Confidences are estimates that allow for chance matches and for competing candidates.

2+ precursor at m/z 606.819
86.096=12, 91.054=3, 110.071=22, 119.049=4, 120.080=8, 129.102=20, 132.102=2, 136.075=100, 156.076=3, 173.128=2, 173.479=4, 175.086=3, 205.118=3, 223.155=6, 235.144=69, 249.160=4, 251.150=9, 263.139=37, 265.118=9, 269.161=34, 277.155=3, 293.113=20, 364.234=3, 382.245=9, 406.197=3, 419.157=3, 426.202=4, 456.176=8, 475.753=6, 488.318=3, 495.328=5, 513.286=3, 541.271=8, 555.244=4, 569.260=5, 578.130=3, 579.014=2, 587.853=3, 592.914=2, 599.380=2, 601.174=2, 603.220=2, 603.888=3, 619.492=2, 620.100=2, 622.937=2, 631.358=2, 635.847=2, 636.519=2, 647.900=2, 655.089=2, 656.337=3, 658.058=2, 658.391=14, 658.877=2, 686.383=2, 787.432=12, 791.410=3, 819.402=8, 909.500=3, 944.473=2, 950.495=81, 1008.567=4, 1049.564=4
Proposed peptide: YVYEYLLHI, 0.99
Mods: none
Elemental formula: C61H85N11O15
Calculated mass: 1211.6227 Da
Explained intensity: 79%
Bond coverage: 8 of 8
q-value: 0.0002
Protein: Single-stranded DNA-binding protein 4 (SSBP4, Q9BWG4)
Residues: 24-32
Taxon: Homo sapiens
Peaks accounted for: {"132.102": "y1 +I", "269.161": "y2 +H", "382.245": "y3 +L", "495.328": "y4 +L", "658.391": "y5 +Y", "787.432": "y6 +E", "950.495": "y7 +Y", "475.753": "y7^2", "1049.564": "y8 +V", "263.139": "b2 +YV", "426.202": "b3 +Y", "555.244": "b4 +E", "944.473": "b7 +YLL", "541.271": "b8^2 +H", "251.150": "y2-H2O", "364.234": "y3-H2O", "235.144": "a2", "249.160": "int YL-CO", "265.118": "int YE-CO", "277.155": "int YL", "293.113": "int YE", "406.197": "int EYL", "456.176": "int YEY", "569.260": "int YEYL", "86.096": "immonium L/I", "110.071": "immonium H", "136.075": "immonium Y"}

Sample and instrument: The biological material was derived from Homo sapiens. The sample: run type: fraction series; strain: SK-N-MC expressing HLA-A*02:01; material: cells; health: Ewing sarcoma; treatment: interferon gamma; dose: 100 IU/mL; time: 24 h; extract: HLA class I peptides (bb7.2 immunoprecipitation); fraction: 9. The peptides went into the measurement without being digested by a protease. Instrument used: Orbitrap Fusion. Fragmentation used: HCD.